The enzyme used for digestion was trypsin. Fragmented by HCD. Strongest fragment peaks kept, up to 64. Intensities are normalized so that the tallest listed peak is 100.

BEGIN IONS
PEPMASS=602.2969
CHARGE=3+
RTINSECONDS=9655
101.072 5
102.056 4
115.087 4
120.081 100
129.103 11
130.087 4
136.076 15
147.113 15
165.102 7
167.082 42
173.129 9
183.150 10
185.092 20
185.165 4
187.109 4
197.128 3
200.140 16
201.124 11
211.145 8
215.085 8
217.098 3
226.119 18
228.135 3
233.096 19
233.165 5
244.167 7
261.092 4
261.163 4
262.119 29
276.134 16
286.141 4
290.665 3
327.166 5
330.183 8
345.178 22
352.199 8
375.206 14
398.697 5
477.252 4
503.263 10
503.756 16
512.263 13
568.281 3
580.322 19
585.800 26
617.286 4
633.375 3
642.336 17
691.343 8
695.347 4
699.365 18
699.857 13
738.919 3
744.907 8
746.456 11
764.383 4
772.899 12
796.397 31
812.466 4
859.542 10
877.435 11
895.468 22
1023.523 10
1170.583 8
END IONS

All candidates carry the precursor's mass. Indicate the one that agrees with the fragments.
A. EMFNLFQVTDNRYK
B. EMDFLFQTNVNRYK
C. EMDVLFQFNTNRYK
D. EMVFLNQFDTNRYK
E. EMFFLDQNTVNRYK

EMFNLFQVTDNRYK, labeled A. Compare the matched b and y ions: 15 for A, 5 for B, 5 for C, 7 for D and 6 for E.

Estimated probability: 0.99
Identified fragments: 147.11: y1, 580.32: y4, 290.67: y4 2+, 695.35: y5, 796.40: y6, 398.70: y6 2+, 895.47: y7, 1023.52: y8, 512.26: y8 2+, 1170.58: y9, 585.80: y9 2+, 642.34: y10 2+, 699.37: y11 2+, 772.90: y12 2+, 261.09: b2, 129.10: y1-H2O, 130.09: y1-NH3, 503.26: y8-H2O 2+, 503.76: y8-NH3 2+, 764.38: y12-NH3 2+, 102.06: a1, 233.10: a2, 173.13: internal VT-CO, 200.14: internal NL-CO, 201.12: internal VT, 228.14: internal NL, 233.17: internal LF-CO, 261.16: internal LF, 262.12: internal FN, 276.13: internal FQ, 375.21: internal FNL, 101.07: imm. Q, 120.08: imm. F, 136.08: imm. Y